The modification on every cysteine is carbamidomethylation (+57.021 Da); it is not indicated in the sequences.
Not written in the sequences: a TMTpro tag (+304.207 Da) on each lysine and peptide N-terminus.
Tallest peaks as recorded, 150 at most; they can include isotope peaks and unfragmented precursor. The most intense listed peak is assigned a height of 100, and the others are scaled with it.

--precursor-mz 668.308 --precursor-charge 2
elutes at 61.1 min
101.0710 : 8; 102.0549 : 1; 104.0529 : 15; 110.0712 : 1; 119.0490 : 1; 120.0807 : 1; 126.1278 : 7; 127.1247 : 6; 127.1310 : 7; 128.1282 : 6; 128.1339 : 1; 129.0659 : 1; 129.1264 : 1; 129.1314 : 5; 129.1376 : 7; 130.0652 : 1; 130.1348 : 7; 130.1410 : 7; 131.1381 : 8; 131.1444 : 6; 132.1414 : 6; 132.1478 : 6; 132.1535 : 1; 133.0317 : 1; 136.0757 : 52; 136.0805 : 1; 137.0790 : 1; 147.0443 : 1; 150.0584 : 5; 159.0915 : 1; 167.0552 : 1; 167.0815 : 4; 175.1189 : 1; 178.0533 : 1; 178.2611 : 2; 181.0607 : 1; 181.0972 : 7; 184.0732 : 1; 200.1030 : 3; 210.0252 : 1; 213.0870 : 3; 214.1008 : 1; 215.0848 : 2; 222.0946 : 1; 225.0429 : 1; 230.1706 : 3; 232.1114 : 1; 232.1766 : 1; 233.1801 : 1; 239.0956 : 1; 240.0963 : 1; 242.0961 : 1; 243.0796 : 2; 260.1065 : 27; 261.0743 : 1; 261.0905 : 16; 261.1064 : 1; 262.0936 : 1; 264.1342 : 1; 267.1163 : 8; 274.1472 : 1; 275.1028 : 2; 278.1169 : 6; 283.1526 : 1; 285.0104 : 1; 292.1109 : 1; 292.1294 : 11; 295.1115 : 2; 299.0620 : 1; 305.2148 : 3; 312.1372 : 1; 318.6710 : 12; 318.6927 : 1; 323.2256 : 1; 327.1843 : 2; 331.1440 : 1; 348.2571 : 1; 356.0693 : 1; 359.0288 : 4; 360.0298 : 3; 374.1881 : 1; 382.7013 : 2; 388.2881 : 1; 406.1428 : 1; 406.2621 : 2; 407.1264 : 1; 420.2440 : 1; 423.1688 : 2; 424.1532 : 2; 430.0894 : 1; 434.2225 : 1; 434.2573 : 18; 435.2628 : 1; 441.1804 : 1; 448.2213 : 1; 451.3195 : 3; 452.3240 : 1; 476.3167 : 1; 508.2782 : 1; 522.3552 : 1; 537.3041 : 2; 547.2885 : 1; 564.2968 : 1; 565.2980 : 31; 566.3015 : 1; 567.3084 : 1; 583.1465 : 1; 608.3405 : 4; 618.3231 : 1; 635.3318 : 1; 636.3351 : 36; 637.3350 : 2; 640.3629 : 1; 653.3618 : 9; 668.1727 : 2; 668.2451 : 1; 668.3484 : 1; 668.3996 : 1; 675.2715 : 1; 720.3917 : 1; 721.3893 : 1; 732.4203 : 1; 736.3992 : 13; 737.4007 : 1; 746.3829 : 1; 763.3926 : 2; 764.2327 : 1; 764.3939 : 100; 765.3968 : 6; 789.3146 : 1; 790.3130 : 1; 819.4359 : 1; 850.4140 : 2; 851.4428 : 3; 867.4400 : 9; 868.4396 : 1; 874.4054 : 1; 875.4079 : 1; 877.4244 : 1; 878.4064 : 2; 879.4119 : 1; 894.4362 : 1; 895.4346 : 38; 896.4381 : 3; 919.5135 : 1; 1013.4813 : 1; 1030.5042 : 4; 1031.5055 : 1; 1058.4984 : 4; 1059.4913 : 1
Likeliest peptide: EMAQMYQM - firm
PTMs: only the fixed ones; Monoisotopic mass: 1334.5994 Da; Bonds covered: 7 of 7; Protein match: LIM domain-binding protein 3 (Ldb3, Q9JKS4); Protein's organism: Mus musculus; Precursor neutral mass: 1334.601 Da; Cleavage: one end was not made by the enzyme
Peak assignments:
150.0584	y1
278.1169	y2
441.1804	y3
434.2573	b1
565.2980	b2
636.3351	b3
764.3939	b4
895.4346	b5
1058.4984	b6
260.1065	y2-H2O
261.0905	y2-NH3
423.1688	y3-H2O
424.1532	y3-NH3
547.2885	b2-H2O
618.3231	b3-H2O
746.3829	b4-H2O
877.4244	b5-H2O
878.4064	b5-NH3
406.2621	a1
537.3041	a2
608.3405	a3
736.3992	a4
867.4400	a5
1030.5042	a6
200.1030	int AQ
264.1342	int YQ-CO
267.1163	int MY-CO
292.1294	int YQ
295.1115	int MY
331.1440	int MAQ
101.0710	immonium Q
102.0549	immonium E
104.0529	immonium M
136.0757	immonium Y
305.2148	intact tag
126.1278	reporter
127.1247	reporter
127.1310	reporter
128.1282	reporter
128.1339	reporter
129.1264	reporter
129.1314	reporter
129.1376	reporter
130.1348	reporter
130.1410	reporter
131.1381	reporter
131.1444	reporter
132.1414	reporter
132.1478	reporter
132.1535	reporter
137.0790	immonium Y+i
262.0936	y2-NH3+i
435.2628	b1+i
566.3015	b2+i
637.3350	b3+i
737.4007	a4+i
765.3968	b4+i
868.4396	a5+i
879.4119	b5-NH3+i
896.4381	b5+i
1031.5055	a6+i

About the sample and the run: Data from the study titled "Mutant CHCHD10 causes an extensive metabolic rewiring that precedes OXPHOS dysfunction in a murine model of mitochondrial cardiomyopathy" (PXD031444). Organism: Mus musculus. Cleaved with trypsin. The fragmentation method was HCD, and the measurements were made on Orbitrap Fusion Lumos.